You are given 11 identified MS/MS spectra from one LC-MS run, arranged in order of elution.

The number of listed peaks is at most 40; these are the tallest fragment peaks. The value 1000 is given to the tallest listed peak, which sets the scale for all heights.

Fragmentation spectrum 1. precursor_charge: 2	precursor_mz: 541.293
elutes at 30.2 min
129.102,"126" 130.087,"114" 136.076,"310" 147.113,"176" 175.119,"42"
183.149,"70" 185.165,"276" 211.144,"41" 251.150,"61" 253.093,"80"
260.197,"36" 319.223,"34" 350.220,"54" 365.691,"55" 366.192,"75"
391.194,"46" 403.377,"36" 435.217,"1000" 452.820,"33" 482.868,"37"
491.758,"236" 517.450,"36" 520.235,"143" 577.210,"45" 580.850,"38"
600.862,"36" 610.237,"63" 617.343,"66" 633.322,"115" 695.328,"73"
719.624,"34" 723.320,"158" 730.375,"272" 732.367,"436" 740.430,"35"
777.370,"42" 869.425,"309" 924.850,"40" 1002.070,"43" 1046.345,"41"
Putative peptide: VLHDNWGIK
Estimated confidence: almost certain
Theoretical neutral mass: 1080.5716 Da
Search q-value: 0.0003
Assigned peaks:
129.102,"126" [y1-H2O+] 130.087,"114" [y1-NH3+] 136.076,"310" [?] 147.113,"176" [y1+] 175.119,"42" [?]
183.149,"70" [?] 185.165,"276" [a2+] 211.144,"41" [?] 251.150,"61" [internal LH] 253.093,"80" [internal HD]
260.197,"36" [y2+] 319.223,"34" [?] 350.220,"54" [b3+] 365.691,"55" [?] 366.192,"75" [?]
391.194,"46" [?] 403.377,"36" [?] 435.217,"1000" [y7++] 452.820,"33" [?] 482.868,"37" [?]
491.758,"236" [y8++] 517.450,"36" [?] 520.235,"143" [?] 577.210,"45" [?] 580.850,"38" [?]
600.862,"36" [?] 610.237,"63" [?] 617.343,"66" [y5+] 633.322,"115" [?] 695.328,"73" [?]
719.624,"34" [?] 723.320,"158" [?] 730.375,"272" [?] 732.367,"436" [y6+] 740.430,"35" [?]
777.370,"42" [?] 869.425,"309" [y7+] 924.850,"40" [?] 1002.070,"43" [?] 1046.345,"41" [?]
Likely also present: EGYPLESER/2 at m/z 540.25, with 175.119: y1+; 391.194: y3+; 520.235: y4+; 633.322: y5+; 730.375: y6+

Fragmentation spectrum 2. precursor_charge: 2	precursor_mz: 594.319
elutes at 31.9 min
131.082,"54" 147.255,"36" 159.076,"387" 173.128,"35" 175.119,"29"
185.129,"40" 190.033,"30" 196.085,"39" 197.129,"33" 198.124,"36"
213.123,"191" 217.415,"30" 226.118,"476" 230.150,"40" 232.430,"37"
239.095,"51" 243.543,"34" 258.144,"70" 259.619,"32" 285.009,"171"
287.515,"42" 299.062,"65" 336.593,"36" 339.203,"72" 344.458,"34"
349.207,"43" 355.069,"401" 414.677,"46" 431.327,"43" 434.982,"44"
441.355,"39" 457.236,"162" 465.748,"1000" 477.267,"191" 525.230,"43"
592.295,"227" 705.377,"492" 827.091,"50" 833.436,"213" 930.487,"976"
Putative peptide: SAVPQIDGATTK
Estimated confidence: almost certain
Theoretical neutral mass: 1186.6194 Da
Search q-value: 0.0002
Assigned peaks:
131.082,"54" [a2+] 147.255,"36" [?] 159.076,"387" [b2+] 173.128,"35" [?] 175.119,"29" [?]
185.129,"40" [?] 190.033,"30" [?] 196.085,"39" [?] 197.129,"33" [internal VP] 198.124,"36" [internal PQ-CO]
213.123,"191" [?] 217.415,"30" [?] 226.118,"476" [internal PQ] 230.150,"40" [a3+] 232.430,"37" [?]
239.095,"51" [?] 243.543,"34" [?] 258.144,"70" [b3+] 259.619,"32" [?] 285.009,"171" [?]
287.515,"42" [?] 299.062,"65" [?] 336.593,"36" [?] 339.203,"72" [internal PQI] 344.458,"34" [?]
349.207,"43" [y3+] 355.069,"401" [?] 414.677,"46" [?] 431.327,"43" [?] 434.982,"44" [?]
441.355,"39" [?] 457.236,"162" [y9-NH3++] 465.748,"1000" [y9++] 477.267,"191" [y5+] 525.230,"43" [?]
592.295,"227" [y6+] 705.377,"492" [y7+] 827.091,"50" [?] 833.436,"213" [y8+] 930.487,"976" [y9+]

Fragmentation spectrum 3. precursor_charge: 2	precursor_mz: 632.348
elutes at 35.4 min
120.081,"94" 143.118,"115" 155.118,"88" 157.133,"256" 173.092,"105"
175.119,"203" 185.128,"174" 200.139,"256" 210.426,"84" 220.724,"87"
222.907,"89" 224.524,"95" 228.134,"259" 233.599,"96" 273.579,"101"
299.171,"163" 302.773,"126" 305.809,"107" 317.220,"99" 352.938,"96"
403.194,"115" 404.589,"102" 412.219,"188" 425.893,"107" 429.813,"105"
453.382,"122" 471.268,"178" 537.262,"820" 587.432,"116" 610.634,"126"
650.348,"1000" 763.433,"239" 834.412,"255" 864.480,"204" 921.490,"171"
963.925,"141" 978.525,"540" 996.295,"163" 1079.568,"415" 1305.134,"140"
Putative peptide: LATGGTIISSTSR
Estimated confidence: almost certain
Theoretical neutral mass: 1262.6830 Da
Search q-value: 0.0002
Assigned peaks:
120.081,"94" [?] 143.118,"115" [?] 155.118,"88" [?] 157.133,"256" [a2+] 173.092,"105" [internal AT]
175.119,"203" [y1+] 185.128,"174" [b2+] 200.139,"256" [?] 210.426,"84" [?] 220.724,"87" [?]
222.907,"89" [?] 224.524,"95" [?] 228.134,"259" [?] 233.599,"96" [?] 273.579,"101" [?]
299.171,"163" [?] 302.773,"126" [?] 305.809,"107" [?] 317.220,"99" [?] 352.938,"96" [?]
403.194,"115" [?] 404.589,"102" [?] 412.219,"188" [?] 425.893,"107" [?] 429.813,"105" [?]
453.382,"122" [?] 471.268,"178" [?] 537.262,"820" [y5+] 587.432,"116" [?] 610.634,"126" [?]
650.348,"1000" [y6+] 763.433,"239" [y7+] 834.412,"255" [?] 864.480,"204" [y8+] 921.490,"171" [y9+]
963.925,"141" [?] 978.525,"540" [y10+] 996.295,"163" [?] 1079.568,"415" [y11+] 1305.134,"140" [?]

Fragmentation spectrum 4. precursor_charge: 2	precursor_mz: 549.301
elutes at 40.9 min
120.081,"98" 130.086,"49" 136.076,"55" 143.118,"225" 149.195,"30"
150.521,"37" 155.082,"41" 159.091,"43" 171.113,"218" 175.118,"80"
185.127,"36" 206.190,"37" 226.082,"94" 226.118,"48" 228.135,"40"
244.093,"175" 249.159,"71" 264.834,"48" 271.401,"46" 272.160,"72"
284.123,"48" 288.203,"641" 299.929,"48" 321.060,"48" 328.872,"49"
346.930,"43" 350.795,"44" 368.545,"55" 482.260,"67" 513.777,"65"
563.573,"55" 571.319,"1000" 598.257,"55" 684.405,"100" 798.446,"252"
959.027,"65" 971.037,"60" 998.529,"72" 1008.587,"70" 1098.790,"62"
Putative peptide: VAENIPADLR
Estimated confidence: almost certain
Theoretical neutral mass: 1096.5877 Da
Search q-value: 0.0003
Assigned peaks:
120.081,"98" [?] 130.086,"49" [?] 136.076,"55" [?] 143.118,"225" [a2+] 149.195,"30" [?]
150.521,"37" [?] 155.082,"41" [?] 159.091,"43" [?] 171.113,"218" [b2+] 175.118,"80" [y1+]
185.127,"36" [?] 206.190,"37" [?] 226.082,"94" [internal EN-H2O] 226.118,"48" [?] 228.135,"40" [internal NI]
244.093,"175" [internal EN] 249.159,"71" [?] 264.834,"48" [?] 271.401,"46" [?] 272.160,"72" [a3+]
284.123,"48" [internal PAD] 288.203,"641" [y2+] 299.929,"48" [?] 321.060,"48" [?] 328.872,"49" [?]
346.930,"43" [?] 350.795,"44" [?] 368.545,"55" [?] 482.260,"67" [?] 513.777,"65" [?]
563.573,"55" [?] 571.319,"1000" [y5+] 598.257,"55" [?] 684.405,"100" [y6+] 798.446,"252" [y7+]
959.027,"65" [?] 971.037,"60" [?] 998.529,"72" [y9+] 1008.587,"70" [?] 1098.790,"62" [?]

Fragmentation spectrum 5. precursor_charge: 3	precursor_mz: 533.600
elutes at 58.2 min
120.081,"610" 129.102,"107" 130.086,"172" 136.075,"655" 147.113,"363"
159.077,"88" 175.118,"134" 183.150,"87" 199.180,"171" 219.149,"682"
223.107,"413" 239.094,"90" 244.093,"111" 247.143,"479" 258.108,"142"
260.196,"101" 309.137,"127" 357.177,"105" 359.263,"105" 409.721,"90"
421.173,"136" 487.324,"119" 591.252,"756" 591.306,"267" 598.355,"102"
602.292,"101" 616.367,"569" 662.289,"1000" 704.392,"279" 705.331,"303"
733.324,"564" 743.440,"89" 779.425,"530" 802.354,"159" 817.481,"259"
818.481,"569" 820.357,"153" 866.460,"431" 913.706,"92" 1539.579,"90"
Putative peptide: DGRFDAASYEQVLK
Estimated confidence: almost certain
Theoretical neutral mass: 1597.7736 Da
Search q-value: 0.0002
Assigned peaks:
120.081,"610" [F immonium] 129.102,"107" [y1-H2O+] 130.086,"172" [y1-NH3+] 136.075,"655" [Y immonium] 147.113,"363" [y1+]
159.077,"88" [internal AS] 175.118,"134" [?] 183.150,"87" [?] 199.180,"171" [?] 219.149,"682" [?]
223.107,"413" [?] 239.094,"90" [?] 244.093,"111" [?] 247.143,"479" [?] 258.108,"142" [internal EQ]
260.196,"101" [y2+] 309.137,"127" [?] 357.177,"105" [internal EQV] 359.263,"105" [y3+] 409.721,"90" [?]
421.173,"136" [internal YEQ] 487.324,"119" [y4+] 591.252,"756" [b5+] 591.306,"267" [?] 598.355,"102" [y5-H2O+]
602.292,"101" [?] 616.367,"569" [y5+] 662.289,"1000" [b6+] 704.392,"279" [?] 705.331,"303" [a7+]
733.324,"564" [b7+] 743.440,"89" [?] 779.425,"530" [y6+] 802.354,"159" [b8-H2O+] 817.481,"259" [?]
818.481,"569" [?] 820.357,"153" [b8+] 866.460,"431" [y7+] 913.706,"92" [?] 1539.579,"90" [?]

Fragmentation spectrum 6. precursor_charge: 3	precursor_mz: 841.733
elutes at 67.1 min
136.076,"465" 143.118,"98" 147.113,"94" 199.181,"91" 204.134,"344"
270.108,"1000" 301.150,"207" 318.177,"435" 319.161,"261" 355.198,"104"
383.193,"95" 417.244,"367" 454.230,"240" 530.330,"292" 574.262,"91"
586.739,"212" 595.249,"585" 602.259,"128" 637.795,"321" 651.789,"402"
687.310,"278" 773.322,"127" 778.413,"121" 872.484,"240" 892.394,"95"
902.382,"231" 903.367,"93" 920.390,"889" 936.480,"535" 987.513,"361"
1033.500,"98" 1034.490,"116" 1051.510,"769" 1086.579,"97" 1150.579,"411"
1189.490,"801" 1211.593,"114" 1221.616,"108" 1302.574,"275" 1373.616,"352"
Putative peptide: YDSVHGNFPGDIAVDGTTM[Oxidation]IVNGK
Estimated confidence: almost certain
Theoretical neutral mass: 2522.1748 Da
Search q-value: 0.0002
Assigned peaks:
136.076,"465" [Y immonium] 143.118,"98" [?] 147.113,"94" [y1+] 199.181,"91" [?] 204.134,"344" [y2+]
270.108,"1000" [internal PGD] 301.150,"207" [y3-NH3+] 318.177,"435" [y3+] 319.161,"261" [?] 355.198,"104" [?]
383.193,"95" [internal PGDI] 417.244,"367" [y4+] 454.230,"240" [internal PGDIA] 530.330,"292" [y5+] 574.262,"91" [a5+]
586.739,"212" [b11-NH3++] 595.249,"585" [b11++] 602.259,"128" [b5+] 637.795,"321" [?] 651.789,"402" [b12++]
687.310,"278" [b13++] 773.322,"127" [b7+] 778.413,"121" [y7+] 872.484,"240" [y9-CH4SO+] 892.394,"95" [a8+]
902.382,"231" [b8-H2O+] 903.367,"93" [b8-NH3+] 920.390,"889" [b8+] 936.480,"535" [y9+] 987.513,"361" [y10-CH4SO+]
1033.500,"98" [y10-H2O+] 1034.490,"116" [y10-NH3+] 1051.510,"769" [y10+] 1086.579,"97" [y11-CH4SO+] 1150.579,"411" [y11+]
1189.490,"801" [b11+] 1211.593,"114" [?] 1221.616,"108" [y12+] 1302.574,"275" [b12+] 1373.616,"352" [b13+]

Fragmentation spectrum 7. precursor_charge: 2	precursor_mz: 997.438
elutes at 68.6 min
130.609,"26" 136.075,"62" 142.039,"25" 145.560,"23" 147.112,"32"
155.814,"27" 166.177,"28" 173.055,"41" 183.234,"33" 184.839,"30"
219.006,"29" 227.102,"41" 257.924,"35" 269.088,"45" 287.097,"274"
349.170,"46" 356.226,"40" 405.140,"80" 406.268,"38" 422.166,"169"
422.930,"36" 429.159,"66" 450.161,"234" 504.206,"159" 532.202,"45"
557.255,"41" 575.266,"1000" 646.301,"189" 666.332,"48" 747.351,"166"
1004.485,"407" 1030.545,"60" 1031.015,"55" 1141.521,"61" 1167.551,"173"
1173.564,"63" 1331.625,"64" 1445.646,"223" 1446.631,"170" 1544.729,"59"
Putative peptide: DGNYVDYYGSITAPESDK
Estimated confidence: almost certain
Theoretical neutral mass: 1992.8589 Da
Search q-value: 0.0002
Assigned peaks:
130.609,"26" [?] 136.075,"62" [Y immonium] 142.039,"25" [?] 145.560,"23" [?] 147.112,"32" [y1+]
155.814,"27" [?] 166.177,"28" [?] 173.055,"41" [b2+] 183.234,"33" [?] 184.839,"30" [?]
219.006,"29" [?] 227.102,"41" [internal PE] 257.924,"35" [?] 269.088,"45" [b3-H2O+] 287.097,"274" [b3+]
349.170,"46" [y3+] 356.226,"40" [?] 405.140,"80" [?] 406.268,"38" [?] 422.166,"169" [a4+]
422.930,"36" [?] 429.159,"66" [internal PESD] 450.161,"234" [b4+] 504.206,"159" [?] 532.202,"45" [b5-NH3+]
557.255,"41" [y5-H2O+] 575.266,"1000" [y5+] 646.301,"189" [y6+] 666.332,"48" [?] 747.351,"166" [y7+]
1004.485,"407" [y10+] 1030.545,"60" [?] 1031.015,"55" [?] 1141.521,"61" [?] 1167.551,"173" [y11+]
1173.564,"63" [?] 1331.625,"64" [?] 1445.646,"223" [y13+] 1446.631,"170" [?] 1544.729,"59" [?]

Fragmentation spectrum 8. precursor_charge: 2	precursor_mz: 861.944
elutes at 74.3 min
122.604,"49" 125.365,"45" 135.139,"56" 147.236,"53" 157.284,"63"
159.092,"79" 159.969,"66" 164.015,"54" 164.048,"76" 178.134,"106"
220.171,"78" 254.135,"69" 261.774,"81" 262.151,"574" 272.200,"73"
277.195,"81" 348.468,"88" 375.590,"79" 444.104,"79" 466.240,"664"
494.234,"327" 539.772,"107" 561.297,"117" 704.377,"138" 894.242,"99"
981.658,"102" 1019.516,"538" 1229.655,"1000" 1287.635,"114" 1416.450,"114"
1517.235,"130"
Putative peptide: IDAGHPLPFVDLADSR
Estimated confidence: highly likely
Theoretical neutral mass: 1721.8737 Da
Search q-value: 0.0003
Assigned peaks:
122.604,"49" [?] 125.365,"45" [?] 135.139,"56" [?] 147.236,"53" [?] 157.284,"63" [?]
159.092,"79" [?] 159.969,"66" [?] 164.015,"54" [?] 164.048,"76" [?] 178.134,"106" [?]
220.171,"78" [?] 254.135,"69" [?] 261.774,"81" [?] 262.151,"574" [y2+] 272.200,"73" [?]
277.195,"81" [?] 348.468,"88" [?] 375.590,"79" [?] 444.104,"79" [?] 466.240,"664" [a5+]
494.234,"327" [b5+] 539.772,"107" [?] 561.297,"117" [y5+] 704.377,"138" [b7+] 894.242,"99" [?]
981.658,"102" [?] 1019.516,"538" [y9+] 1229.655,"1000" [y11+] 1287.635,"114" [?] 1416.450,"114" [?]
1517.235,"130" [?]

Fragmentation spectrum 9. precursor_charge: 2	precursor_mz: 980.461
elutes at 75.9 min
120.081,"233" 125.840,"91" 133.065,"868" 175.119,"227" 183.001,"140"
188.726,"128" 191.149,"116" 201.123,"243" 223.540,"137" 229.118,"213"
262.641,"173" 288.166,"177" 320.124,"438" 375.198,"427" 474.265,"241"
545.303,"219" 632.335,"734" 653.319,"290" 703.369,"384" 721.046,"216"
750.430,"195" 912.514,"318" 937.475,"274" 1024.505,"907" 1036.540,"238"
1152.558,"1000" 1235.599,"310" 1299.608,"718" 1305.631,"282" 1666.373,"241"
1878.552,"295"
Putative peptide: EVFGDLM[Oxidation]QSSFASAVAER
Estimated confidence: almost certain
Theoretical neutral mass: 1958.9044 Da
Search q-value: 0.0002
Assigned peaks:
120.081,"233" [F immonium] 125.840,"91" [?] 133.065,"868" [?] 175.119,"227" [y1+] 183.001,"140" [?]
188.726,"128" [?] 191.149,"116" [?] 201.123,"243" [a2+] 223.540,"137" [?] 229.118,"213" [b2+]
262.641,"173" [?] 288.166,"177" [?] 320.124,"438" [internal FGD] 375.198,"427" [y3+] 474.265,"241" [y4+]
545.303,"219" [y5+] 632.335,"734" [y6+] 653.319,"290" [?] 703.369,"384" [y7+] 721.046,"216" [?]
750.430,"195" [?] 912.514,"318" [?] 937.475,"274" [y9+] 1024.505,"907" [y10+] 1036.540,"238" [?]
1152.558,"1000" [y11+] 1235.599,"310" [y12-CH4SO+] 1299.608,"718" [y12+] 1305.631,"282" [?] 1666.373,"241" [?]
1878.552,"295" [?]

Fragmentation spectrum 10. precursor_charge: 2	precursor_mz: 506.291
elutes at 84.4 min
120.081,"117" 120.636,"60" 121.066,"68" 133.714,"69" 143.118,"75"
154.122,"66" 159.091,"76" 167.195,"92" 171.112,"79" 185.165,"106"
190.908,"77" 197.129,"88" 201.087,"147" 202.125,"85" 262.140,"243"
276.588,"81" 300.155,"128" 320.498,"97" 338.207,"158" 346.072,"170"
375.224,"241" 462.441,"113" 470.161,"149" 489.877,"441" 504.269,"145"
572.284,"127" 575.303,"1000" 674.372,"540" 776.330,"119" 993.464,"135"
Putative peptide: [Gln->pyro-Glu]-QLIVAEIDK
Estimated confidence: almost certain
Theoretical neutral mass: 1010.5648 Da
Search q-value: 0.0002
Assigned peaks:
120.081,"117" [?] 120.636,"60" [?] 121.066,"68" [?] 133.714,"69" [?] 143.118,"75" [internal VA-CO]
154.122,"66" [?] 159.091,"76" [?] 167.195,"92" [?] 171.112,"79" [internal VA] 185.165,"106" [?]
190.908,"77" [?] 197.129,"88" [a2+] 201.087,"147" [internal AE] 202.125,"85" [?] 262.140,"243" [y2+]
276.588,"81" [?] 300.155,"128" [internal VAE] 320.498,"97" [?] 338.207,"158" [b3+] 346.072,"170" [?]
375.224,"241" [y3+] 462.441,"113" [?] 470.161,"149" [?] 489.877,"441" [?] 504.269,"145" [y4+]
572.284,"127" [?] 575.303,"1000" [y5+] 674.372,"540" [y6+] 776.330,"119" [?] 993.464,"135" [?]

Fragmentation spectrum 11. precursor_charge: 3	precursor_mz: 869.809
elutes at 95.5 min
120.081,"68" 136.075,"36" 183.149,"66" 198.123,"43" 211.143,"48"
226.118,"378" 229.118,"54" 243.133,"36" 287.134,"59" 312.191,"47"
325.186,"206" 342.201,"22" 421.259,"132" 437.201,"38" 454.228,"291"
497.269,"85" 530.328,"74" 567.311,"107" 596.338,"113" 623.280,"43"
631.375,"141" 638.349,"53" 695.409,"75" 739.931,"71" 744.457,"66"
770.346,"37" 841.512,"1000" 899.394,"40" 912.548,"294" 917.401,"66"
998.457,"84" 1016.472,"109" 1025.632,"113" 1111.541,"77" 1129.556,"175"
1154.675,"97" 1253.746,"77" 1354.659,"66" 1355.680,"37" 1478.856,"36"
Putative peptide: YGFTATFEVLPQVELAPLTGQVVK
Estimated confidence: highly likely
Theoretical neutral mass: 2606.3996 Da
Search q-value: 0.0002
Assigned peaks:
120.081,"68" [F immonium] 136.075,"36" [Y immonium] 183.149,"66" [internal LP-CO] 198.123,"43" [internal PQ-CO] 211.143,"48" [internal LP]
226.118,"378" [internal PQ] 229.118,"54" [internal EV] 243.133,"36" [internal EL] 287.134,"59" [internal TGQ] 312.191,"47" [internal PLT]
325.186,"206" [internal PQV] 342.201,"22" [internal EVL] 421.259,"132" [y8++] 437.201,"38" [?] 454.228,"291" [internal PQVE]
497.269,"85" [internal PLTGQ] 530.328,"74" [y5+] 567.311,"107" [internal PQVEL] 596.338,"113" [internal PLTGQV] 623.280,"43" [b6-H2O+]
631.375,"141" [y6+] 638.349,"53" [internal PQVELA] 695.409,"75" [?] 739.931,"71" [y14++] 744.457,"66" [y7+]
770.346,"37" [b7-H2O+] 841.512,"1000" [y8+] 899.394,"40" [b8-H2O+] 912.548,"294" [y9+] 917.401,"66" [b8+]
998.457,"84" [b9-H2O+] 1016.472,"109" [b9+] 1025.632,"113" [y10+] 1111.541,"77" [b10-H2O+] 1129.556,"175" [b10+]
1154.675,"97" [y11+] 1253.746,"77" [y12+] 1354.659,"66" [b12+] 1355.680,"37" [?] 1478.856,"36" [y14+]

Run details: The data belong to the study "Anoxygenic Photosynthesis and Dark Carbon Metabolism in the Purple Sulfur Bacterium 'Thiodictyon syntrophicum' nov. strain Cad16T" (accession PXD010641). Organism(s): Candidatus Thiodictyon syntrophicum str. Cad16. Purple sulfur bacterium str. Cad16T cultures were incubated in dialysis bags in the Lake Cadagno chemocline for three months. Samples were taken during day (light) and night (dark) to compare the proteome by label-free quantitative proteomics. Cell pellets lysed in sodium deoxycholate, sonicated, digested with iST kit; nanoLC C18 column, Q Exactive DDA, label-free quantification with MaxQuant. Sample details: strain: Cad16T; genome: GCA_002813775.1; material: cells from in situ dialysis bag culture; medium: autotrophic Pfennig's medium II; setting: Lake Cadagno chemocline, in situ. The proteins had been digested by trypsin. Spectra were recorded on Q Exactive using HCD fragmentation.